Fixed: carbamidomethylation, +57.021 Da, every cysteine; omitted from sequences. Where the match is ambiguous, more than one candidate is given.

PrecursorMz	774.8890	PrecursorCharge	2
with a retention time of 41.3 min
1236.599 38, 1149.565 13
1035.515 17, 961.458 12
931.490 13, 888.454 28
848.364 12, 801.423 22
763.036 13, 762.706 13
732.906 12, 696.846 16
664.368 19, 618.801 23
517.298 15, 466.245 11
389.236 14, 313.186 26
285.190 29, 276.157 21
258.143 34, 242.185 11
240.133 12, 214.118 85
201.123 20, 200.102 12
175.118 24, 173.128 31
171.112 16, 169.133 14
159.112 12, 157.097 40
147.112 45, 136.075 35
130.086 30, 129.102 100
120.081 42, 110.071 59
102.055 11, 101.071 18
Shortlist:
#1 (+43.01)-LGVSNFSHFQIEK | very strong, 99%
Molecular formula: C70H105N19O21; Theoretical neutral mass: 1547.7732 Da; Error: -6.3 ppm; Bonds covered: 12 of 12; Protein: Aldo-keto reductase family 1 member B10 (AKR1B10, O60218); Position in protein: 157-169; Species: Homo sapiens; Measured neutral mass: 1547.763 Da
Peaks accounted for: imm. Q (101.071), imm. E (102.055), imm. H (110.071), imm. F (120.081), a1 (129.102), y1-NH3 (130.086), y1 (147.112), b1 (157.097), b2 (214.118), y2-H2O (258.143), y2 (276.157), a3 (285.190), b3 (313.186), y3 (389.236), y4 (517.298), y10 2+ (618.801), y5 (664.368), y12 2+ (696.846), y6 (801.423), y7 (888.454), y8 (1035.515), y9 (1149.565), y10 (1236.599)

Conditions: The sample material stems from Homo sapiens. Chromosome-centric human proteome profiling (chromosomes 1, 8 and 20) of two hepatocellular carcinoma cell lines, MHCC97H and HCCLM3. Each cell line lysate was digested, fractionated into 24 reversed-phase fractions and analysed in two technical replicates. Sample details: run type: fraction series; strain: MHCC97H; material: cells; health: hepatocellular carcinoma; method: Q Exactive, data-dependent LC-MS/MS. The spectra were recorded with HCD fragmentation.